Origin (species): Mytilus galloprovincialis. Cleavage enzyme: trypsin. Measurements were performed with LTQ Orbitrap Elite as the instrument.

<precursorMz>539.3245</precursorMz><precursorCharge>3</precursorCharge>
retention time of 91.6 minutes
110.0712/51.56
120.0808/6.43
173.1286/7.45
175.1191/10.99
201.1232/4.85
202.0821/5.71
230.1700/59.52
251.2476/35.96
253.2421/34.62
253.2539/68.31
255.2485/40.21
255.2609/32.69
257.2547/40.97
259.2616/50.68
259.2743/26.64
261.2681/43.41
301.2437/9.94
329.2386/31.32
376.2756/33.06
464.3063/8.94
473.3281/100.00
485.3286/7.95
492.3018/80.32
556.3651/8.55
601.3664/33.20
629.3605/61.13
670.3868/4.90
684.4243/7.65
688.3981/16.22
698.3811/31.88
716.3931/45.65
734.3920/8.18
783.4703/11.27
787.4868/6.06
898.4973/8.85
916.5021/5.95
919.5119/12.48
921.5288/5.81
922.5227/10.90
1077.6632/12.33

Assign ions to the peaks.
y1+ 376.2756
y2+ 473.3281
y5+ 787.4868
b1+ 329.2386
b2+ 492.3018
b3+ 629.3605
b4+ 716.3931
b6+ 916.5021
b4-H2O+ 698.3811
b6-H2O+ 898.4973
a1+ 301.2437
a2+ 464.3063
a3+ 601.3664
a4+ 688.3981
int. SL-CO 173.1286
int. SL 201.1232
int. SN 202.0821
imm(H) 110.0712
tag ion 230.1700

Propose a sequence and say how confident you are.
[+229.1629]-VYHSLSNLPK[+229.1629]
Confidence: confident
Probably co-isolated: [+229.1629]-LAAAQAFR [z=2] - y1+ 175.1191, b3+ 485.3286, b4+ 556.3651, b5+ 684.4243, y7+ 734.3920